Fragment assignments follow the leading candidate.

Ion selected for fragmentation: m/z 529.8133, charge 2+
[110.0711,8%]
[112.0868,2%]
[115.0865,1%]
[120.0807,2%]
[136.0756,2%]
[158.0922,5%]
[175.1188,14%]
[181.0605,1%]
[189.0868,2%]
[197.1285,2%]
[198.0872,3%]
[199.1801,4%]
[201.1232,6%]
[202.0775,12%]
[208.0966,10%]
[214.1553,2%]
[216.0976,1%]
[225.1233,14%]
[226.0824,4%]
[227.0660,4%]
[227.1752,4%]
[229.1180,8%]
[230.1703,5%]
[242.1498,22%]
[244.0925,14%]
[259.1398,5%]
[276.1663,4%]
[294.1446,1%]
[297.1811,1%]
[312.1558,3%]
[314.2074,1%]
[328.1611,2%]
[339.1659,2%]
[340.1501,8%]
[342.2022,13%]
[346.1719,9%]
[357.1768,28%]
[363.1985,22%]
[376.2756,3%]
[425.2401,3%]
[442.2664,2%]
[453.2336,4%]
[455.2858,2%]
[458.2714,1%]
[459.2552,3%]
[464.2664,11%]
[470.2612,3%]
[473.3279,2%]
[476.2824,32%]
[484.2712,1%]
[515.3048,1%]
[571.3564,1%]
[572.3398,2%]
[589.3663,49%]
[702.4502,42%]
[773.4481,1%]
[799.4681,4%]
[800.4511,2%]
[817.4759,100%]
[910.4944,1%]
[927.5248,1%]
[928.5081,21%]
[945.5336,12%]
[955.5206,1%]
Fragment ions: 175.1188 [y1] | 276.1663 [y2] | 363.1985 [y3] | 476.2824 [y4] | 589.3663 [y5] | 702.4502 [y6] | 817.4759 [y7] | 945.5336 [y8] | 242.1498 [b2] | 357.1768 [b3] | 470.2612 [b4] | 158.0922 [y1-NH3] | 259.1398 [y2-NH3] | 346.1719 [y3-NH3] | 458.2714 [y4-H2O] | 459.2552 [y4-NH3] | 571.3564 [y5-H2O] | 572.3398 [y5-NH3] | 799.4681 [y7-H2O] | 800.4511 [y7-NH3] | 927.5248 [y8-H2O] | 928.5081 [y8-NH3] | 464.2664 [y8-H2O++] | 225.1233 [b2-NH3] | 339.1659 [b3-H2O] | 340.1501 [b3-NH3] | 453.2336 [b4-NH3] | 214.1553 [a2] | 442.2664 [a4] | 189.0868 [internal ST] | 199.1801 [internal IL-CO] | 201.1232 [internal IS] | 216.0976 [internal QD-CO] | 227.1752 [internal IL] | 229.1180 [internal DI] | 244.0925 [internal QD] | 314.2074 [internal LIS] | 342.2022 [internal DIL] | 455.2858 [internal DILI] | 112.0868 [R-NH3 immonium]
ID: LQDILISTR (99%)
Modified residues: none; Chemical formula: C46H83N13O15; Theoretical neutral mass: 1057.6132 Da; Mass error: -1.0 ppm; Explained intensity: 87%; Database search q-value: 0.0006; Precursor neutral mass: 1057.612 Da; Order not fixed by the main ion series: none

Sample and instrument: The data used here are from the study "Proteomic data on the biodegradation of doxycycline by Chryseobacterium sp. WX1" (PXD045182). The analysed material came from Chryseobacterium sp. P567. Recorded for this sample: strain: WX1; material: cells; time: 24 h; medium: doxycycline degradation medium. The digesting enzyme was trypsin. Mass spectrometer: Orbitrap Exploris 480. Fragmentation method: HCD.